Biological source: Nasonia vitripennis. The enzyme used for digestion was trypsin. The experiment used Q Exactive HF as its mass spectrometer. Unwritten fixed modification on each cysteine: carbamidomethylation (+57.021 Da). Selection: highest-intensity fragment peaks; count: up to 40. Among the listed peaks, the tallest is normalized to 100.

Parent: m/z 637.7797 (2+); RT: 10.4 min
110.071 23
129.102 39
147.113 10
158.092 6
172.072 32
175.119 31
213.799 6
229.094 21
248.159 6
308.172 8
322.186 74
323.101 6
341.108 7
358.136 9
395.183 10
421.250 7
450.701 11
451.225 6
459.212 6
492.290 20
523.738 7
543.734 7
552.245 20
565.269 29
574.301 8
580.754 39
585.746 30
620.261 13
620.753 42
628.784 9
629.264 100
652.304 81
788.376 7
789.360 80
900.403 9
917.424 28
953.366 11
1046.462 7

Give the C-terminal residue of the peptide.
Arginine, R.

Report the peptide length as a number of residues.
It has 11 residues.

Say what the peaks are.
mz,ion
175.119,y1 +R
322.186,y2 +F
451.225,y3 +E
565.269,y4 +N
652.304,y5 +S
789.360,y6 +H
395.183,y6++
917.424,y7 +Q
459.212,y7++
1046.462,y8 +E
523.738,y8++
552.245,y9++ +G
580.754,y10++ +G
172.072,b2 +NG
229.094,b3 +G
358.136,b4 +E
953.366,b9
158.092,y1-NH3
900.403,y7-NH3
450.701,y7-NH3++
543.734,y9-NH3++
341.108,b4-NH3
628.784,precursor-H2O++
629.264,precursor-NH3++
110.071,immonium H

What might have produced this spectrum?
NGGEQHSNEFR, 0.99

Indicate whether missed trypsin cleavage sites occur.
No missed sites.

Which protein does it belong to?
Maleylacetoacetate isomerase (100379088, A0A7M6W8G1), residues 42 to 52.

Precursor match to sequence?
The calculated value is m/z 637.7791, and the resulting error is +1.0 ppm.